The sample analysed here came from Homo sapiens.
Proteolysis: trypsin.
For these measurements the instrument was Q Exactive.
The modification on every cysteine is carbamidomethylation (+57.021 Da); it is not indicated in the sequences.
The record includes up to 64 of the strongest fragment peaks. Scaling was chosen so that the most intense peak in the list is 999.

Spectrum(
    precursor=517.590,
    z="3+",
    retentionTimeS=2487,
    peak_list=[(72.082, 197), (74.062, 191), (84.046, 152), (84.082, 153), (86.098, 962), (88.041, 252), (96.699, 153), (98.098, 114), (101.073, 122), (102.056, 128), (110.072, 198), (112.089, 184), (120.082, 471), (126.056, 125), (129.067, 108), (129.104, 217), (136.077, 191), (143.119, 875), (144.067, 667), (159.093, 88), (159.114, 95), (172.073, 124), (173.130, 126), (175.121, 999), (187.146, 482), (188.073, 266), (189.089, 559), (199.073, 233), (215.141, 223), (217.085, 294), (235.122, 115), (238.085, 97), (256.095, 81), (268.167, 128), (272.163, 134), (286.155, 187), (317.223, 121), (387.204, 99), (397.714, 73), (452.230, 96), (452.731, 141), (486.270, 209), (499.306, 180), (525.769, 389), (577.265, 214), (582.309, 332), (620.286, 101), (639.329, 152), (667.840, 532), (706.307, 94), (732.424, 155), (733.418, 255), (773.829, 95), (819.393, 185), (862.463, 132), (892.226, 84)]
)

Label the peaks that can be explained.
| m/z | ion |
|---|---|
| 72.082 | V immonium |
| 74.062 | T immonium |
| 86.098 | L/I immonium |
| 88.041 | a1 |
| 112.089 | R-NH3 immonium |
| 120.082 | F immonium |
| 172.073 | int(GN) |
| 175.121 | y1 |
| 189.089 | a2 |
| 199.073 | b2-H2O |
| 217.085 | b2 |
| 256.095 | b3-H2O |
| 452.230 | y7²⁺ |
| 486.270 | y4 |
| 525.769 | y8²⁺ |
| 582.309 | y9²⁺ |
| 639.329 | y10²⁺ |
| 667.840 | y11²⁺ |

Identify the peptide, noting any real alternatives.
DTGNLFCTRPVDR
Probability: 99%